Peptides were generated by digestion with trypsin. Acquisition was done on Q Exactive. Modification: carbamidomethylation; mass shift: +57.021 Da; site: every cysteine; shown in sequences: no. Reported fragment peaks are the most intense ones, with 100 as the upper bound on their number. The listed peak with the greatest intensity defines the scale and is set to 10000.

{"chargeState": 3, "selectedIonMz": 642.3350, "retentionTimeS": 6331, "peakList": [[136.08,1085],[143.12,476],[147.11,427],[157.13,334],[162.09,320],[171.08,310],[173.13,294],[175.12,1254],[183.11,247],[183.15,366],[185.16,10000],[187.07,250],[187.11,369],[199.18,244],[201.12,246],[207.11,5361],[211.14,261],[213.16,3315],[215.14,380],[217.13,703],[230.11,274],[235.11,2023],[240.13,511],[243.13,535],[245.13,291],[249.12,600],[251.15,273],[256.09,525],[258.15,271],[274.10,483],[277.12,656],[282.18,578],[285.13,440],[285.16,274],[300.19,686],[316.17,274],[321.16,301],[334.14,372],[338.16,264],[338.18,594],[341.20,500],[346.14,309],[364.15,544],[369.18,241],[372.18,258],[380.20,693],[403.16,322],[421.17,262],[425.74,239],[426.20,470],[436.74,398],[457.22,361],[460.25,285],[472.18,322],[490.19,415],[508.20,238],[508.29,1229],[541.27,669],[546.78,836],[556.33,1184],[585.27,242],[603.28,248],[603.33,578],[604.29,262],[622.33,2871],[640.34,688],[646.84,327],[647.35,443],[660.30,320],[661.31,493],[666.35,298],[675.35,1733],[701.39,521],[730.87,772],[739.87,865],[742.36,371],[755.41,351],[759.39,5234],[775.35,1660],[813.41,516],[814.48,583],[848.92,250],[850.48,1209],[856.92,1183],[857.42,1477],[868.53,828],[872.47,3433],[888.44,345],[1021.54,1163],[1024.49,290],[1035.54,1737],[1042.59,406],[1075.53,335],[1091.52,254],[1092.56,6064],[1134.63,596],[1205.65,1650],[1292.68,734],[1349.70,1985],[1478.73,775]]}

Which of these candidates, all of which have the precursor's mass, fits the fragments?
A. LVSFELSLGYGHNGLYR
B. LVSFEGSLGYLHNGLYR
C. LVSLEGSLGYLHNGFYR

Candidate B: LVSFEGSLGYLHNGLYR. Matching the b and y ions to the spectrum gives 14 for A, 23 for B and 6 for C.

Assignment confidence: near certain
Peak annotations: 185.16 [a2], 1092.56 [y9], 207.11 [internal SF-CO], 759.39 [y6], 872.47 [y7], 213.16 [b2], 622.33 [y5], 235.11 [internal SF], 1349.70 [y12], 1035.54 [y8], 675.35 [y12++], 1205.65 [y10], 857.42 [y15++ M+1], 175.12 [y1], 508.29 [y4], 856.92 [y15++], 136.08 [imm Y], 739.87 [y13++], 546.78 [y9++], 1478.73 [y13], 730.87 [y13-H2O++], 1292.68 [y11], 380.20 [y6++], 300.19 [b3], 277.12 [internal FE], 249.12 [internal FE-CO], 338.18 [y2], 603.33 [y10++], 282.18 [b3-H2O], 364.15 [internal SFE], 256.09 [internal EGS-H2O], 813.41 [y14++], 240.13 [internal GSL-H2O], 274.10 [internal EGS], 647.35 [y11++ M+1], 436.74 [y7++], 334.14 [internal FEG], 742.36 [y6-NH3], 187.11 [internal VS], 1075.53 [y9-NH3], 646.84 [y11++], 346.14 [internal SFE-H2O], 321.16 [y2-NH3], 666.35 [y12-H2O++], 173.13 [internal SL-CO], 285.16 [internal NGL], 251.15 [internal LH], 258.15 [internal GSL], 421.17 [internal SFEG], 187.07 [internal EG], 183.11 [internal SL-H2O], 201.12 [internal SL]